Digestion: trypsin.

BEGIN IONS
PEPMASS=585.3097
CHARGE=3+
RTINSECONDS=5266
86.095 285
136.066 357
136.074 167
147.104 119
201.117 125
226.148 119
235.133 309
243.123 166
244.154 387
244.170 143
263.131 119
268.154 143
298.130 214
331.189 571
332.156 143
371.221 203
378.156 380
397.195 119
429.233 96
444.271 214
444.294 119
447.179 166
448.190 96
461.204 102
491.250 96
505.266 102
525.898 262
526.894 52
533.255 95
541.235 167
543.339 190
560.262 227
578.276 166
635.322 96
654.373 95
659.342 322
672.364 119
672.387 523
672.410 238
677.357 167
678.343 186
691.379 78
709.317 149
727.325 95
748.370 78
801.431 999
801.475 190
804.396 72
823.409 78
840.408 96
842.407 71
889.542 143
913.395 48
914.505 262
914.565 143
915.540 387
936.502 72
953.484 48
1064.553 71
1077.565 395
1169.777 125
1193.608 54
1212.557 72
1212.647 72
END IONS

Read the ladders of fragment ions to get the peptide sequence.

Since the precursor at m/z 585.3097 has charge 3+, its neutral mass is 1752.907 Da.

y series, C-terminal end first, starting from the mass of water plus a proton (19.018):
y2 244.170: +225.152 = perhaps K + P (order unknown)
y3 331.189: +87.019 = S
y4 444.271: +113.082 = L/I
y5 543.339: +99.068 = V
y6 672.387: +129.048 = E
y7 801.431: +129.044 = E
y8 914.505: +113.074 = L/I
y9 1077.565: +163.060 = Y
Beyond the last y ion, up to the whole peptide (MH+): 676.35 = a stretch of undetermined residues

b ladder (N-terminus first), start = proton (1.007):
b2 263.131: +262.124 = perhaps V + Y (order unknown)
b3 378.156: +115.025 = D
b4 491.250: +113.094 = L/I
b5 578.276: +87.026 = S
b6 677.357: +99.081 = V
b7 840.408: +163.051 = Y
b8 953.484: +113.076 = L/I

Putting the steps together: [262.124 Da]DLSVYLEEVLS[225.152 Da]. This is not a full sequence. L is written for L/I.

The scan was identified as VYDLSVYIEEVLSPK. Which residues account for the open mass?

VY accounts for the 262.124 gap (calc. 262.132).
PK accounts for the 225.152 gap (calc. 225.148).
The whole peptide comes to 1752.919 Da, against 1752.907 measured.

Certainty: secure, 99%
What each peak is:
* 86.095 = imm. L/I
* 136.074 = imm. Y
* 201.117 = internal LS
* 226.148 = y2-H2O
* 235.133 = a2
* 244.170 = y2
* 263.131 = b2
* 331.189 = y3
* 378.156 = b3
* 429.233 = internal EVLS
* 444.271 = y4
* 491.250 = b4
* 505.266 = internal VYIE
* 543.339 = y5
* 560.262 = b5-H2O
* 578.276 = b5
* 654.373 = y6-H2O
* 659.342 = b6-H2O
* 672.387 = y6
* 677.357 = b6
* 801.431 = y7
* 840.408 = b7
* 914.505 = y8
* 953.484 = b8
* 1064.553 = b9-H2O
* 1077.565 = y9
* 1193.608 = b10-H2O